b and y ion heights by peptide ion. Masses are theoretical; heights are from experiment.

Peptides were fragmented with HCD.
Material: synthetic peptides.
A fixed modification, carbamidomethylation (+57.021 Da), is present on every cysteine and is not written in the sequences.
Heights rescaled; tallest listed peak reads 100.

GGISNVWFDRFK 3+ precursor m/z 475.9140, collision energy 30
(599.804) 100 y9^2
(898.457) 56 y6
(712.378) 40 y5
(499.266) 13 y7^2
(556.288) 13 y8^2
(449.732) 12 y6^2
(565.309) 12 y4
(656.346) 10 y10^2
(997.525) 10 y7
(115.050) 9 b2
(450.282) 9 y3
(315.166) 6 b4
(147.113) 5 y1
(228.134) 5 b3
(294.181) 4 y2
(356.692) 2 y5^2
(684.857) 2 y11^2

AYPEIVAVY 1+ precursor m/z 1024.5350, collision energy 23
(843.461) 100 b8
(744.393) 79 b7
(673.356) 57 b6
(574.287) 32 b5
(790.435) 25 y7
(461.203) 8 b4
(451.255) 2 y4
(564.339) 2 y5

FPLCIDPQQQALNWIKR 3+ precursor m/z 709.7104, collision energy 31
(691.389) 100 y11^2
(746.354) 94 b6
(900.541) 72 y7
(885.459) 54 y14^2
(716.420) 52 y5
(829.504) 44 y6
(1028.600) 44 y8
(971.466) 34 b8
(245.128) 31 b2
(942.001) 31 y15^2
(175.119) 29 y1
(1156.659) 23 y9
(748.902) 21 y12^2
(602.377) 18 y4
(518.243) 17 b4
(805.444) 17 y13^2
(416.298) 15 y3
(631.327) 15 b5
(303.214) 13 y2
(358.213) 11 b3
(415.256) 7 y6^2
(990.528) 7 y16^2
(578.833) 4 y9^2
(843.407) 4 b7
(1099.524) 4 b9
(450.774) 3 y7^2
(514.804) 3 y8^2

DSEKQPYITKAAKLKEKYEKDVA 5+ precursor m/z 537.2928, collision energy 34
(588.262) 100 b5
(612.359) 73 y16^3
(574.665) 68 y15^3
(746.922) 43 y13^2
(699.065) 33 y18^3
(203.066) 32 b2
(540.982) 28 y14^3
(666.714) 24 y17^3
(861.493) 22 y15^2
(189.123) 21 y2
(685.315) 20 b6
(810.970) 20 y14^2
(711.404) 17 y12^2
(555.295) 16 y9^2
(343.161) 14 b6^2
(432.245) 14 y4
(498.284) 14 y13^3
(611.838) 13 y10^2
(561.288) 11 y5
(294.635) 10 b5^2
(848.378) 10 b7
(332.109) 8 b3
(675.885) 8 y11^2
(408.227) 7 y10^3
(852.446) 7 y7
(421.219) 6 b11^3
(426.727) 6 y7^2
(491.248) 4 y8^2
(918.035) 4 y16^2
(981.489) 4 y8
(1109.584) 4 y9
(362.679) 3 y6^2
(424.693) 3 b7^2
(999.567) 3 y17^2
(304.150) 2 y3

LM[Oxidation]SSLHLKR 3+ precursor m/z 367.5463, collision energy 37
(175.119) 100 y1
(416.298) 100 y3
(553.357) 89 y4
(277.182) 74 y4^2
(303.214) 43 y2
(666.441) 22 y5
(753.473) 22 y6
(333.724) 13 y5^2
(420.756) 13 y7^2
(840.505) 13 y7
(377.240) 11 y6^2
(261.127) 4 b2
(435.191) 4 b4
(348.159) 2 b3

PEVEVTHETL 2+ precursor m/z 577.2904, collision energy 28
(227.103) 100 b2
(461.219) 69 b8^2
(511.743) 60 b9^2
(927.478) 59 y8
(326.171) 29 b3
(828.410) 28 y7
(396.698) 26 b7^2
(1056.521) 26 y9
(600.299) 21 y5
(455.214) 19 b4
(499.251) 19 y4
(233.150) 16 y2
(699.367) 14 y6
(921.431) 12 b8
(554.282) 10 b5
(792.389) 10 b7
(132.102) 9 y1
(655.330) 7 b6
(362.192) 3 y3
(1022.479) 3 b9

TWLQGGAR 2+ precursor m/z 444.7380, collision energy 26
(601.342) 100 y6
(288.134) 53 b2
(488.258) 40 y5
(360.199) 19 y4
(401.218) 6 b3
(394.214) 5 y7^2
(787.421) 4 y7
(301.174) 3 y6^2
(303.178) 1 y3

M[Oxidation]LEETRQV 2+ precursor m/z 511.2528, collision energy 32
(761.379) 100 y6
(632.336) 52 y5
(503.294) 38 y4
(261.127) 22 b2
(874.463) 22 y7
(390.169) 11 b3
(402.246) 8 y3
(118.086) 3 y1
(452.713) 3 b7^2
(246.145) 2 y2
(776.361) 2 b6

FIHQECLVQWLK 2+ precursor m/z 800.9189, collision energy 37
(398.219) 100 b3
(147.113) 68 y1
(260.197) 52 y2
(928.435) 52 b7
(446.276) 44 y3
(815.350) 44 b6
(1027.503) 35 b8
(526.277) 26 b4
(655.320) 26 b5
(574.335) 24 y4
(670.843) 21 y10^2
(1075.560) 21 y8
(1155.562) 21 b9
(1203.619) 16 y9
(673.403) 15 y5
(946.518) 11 y7
(408.179) 7 b6^2
(1340.678) 7 y10
(464.721) 6 b7^2
(786.487) 6 y6
(261.160) 3 b2
(727.866) 2 b11^2

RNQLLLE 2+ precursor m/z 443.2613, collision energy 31
(625.378) 100 b5
(512.294) 64 b4
(148.060) 49 y1
(399.210) 48 b3
(261.145) 28 y2
(738.462) 25 b6
(256.651) 4 b4^2
(271.151) 3 b2